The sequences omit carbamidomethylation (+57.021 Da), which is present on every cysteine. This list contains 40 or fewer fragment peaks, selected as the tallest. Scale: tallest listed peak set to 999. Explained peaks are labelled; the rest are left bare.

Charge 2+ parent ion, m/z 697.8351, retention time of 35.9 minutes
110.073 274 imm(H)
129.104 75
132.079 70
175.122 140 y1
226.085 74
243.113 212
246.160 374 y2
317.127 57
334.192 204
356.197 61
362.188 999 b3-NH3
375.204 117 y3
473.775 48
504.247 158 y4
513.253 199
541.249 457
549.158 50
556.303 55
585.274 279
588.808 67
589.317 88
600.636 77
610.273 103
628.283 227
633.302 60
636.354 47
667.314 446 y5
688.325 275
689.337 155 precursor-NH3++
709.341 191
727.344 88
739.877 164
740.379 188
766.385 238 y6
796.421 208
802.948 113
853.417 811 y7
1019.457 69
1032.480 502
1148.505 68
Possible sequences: {"QLHYSVYEEAR": "99%"}
Calculated mass: 1393.6626 Da
Precursor mass error: -5.0 ppm
Matched intensity: 46%
Bonds covered: 7 of 10
Protein match: Protocadherin alpha-10 (PCDHA10, Q9Y5I2)
Position in protein: 29-39
Measured neutral mass: 1393.656 Da

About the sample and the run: The sample was obtained from Homo sapiens. The peptide ions were fragmented by HCD.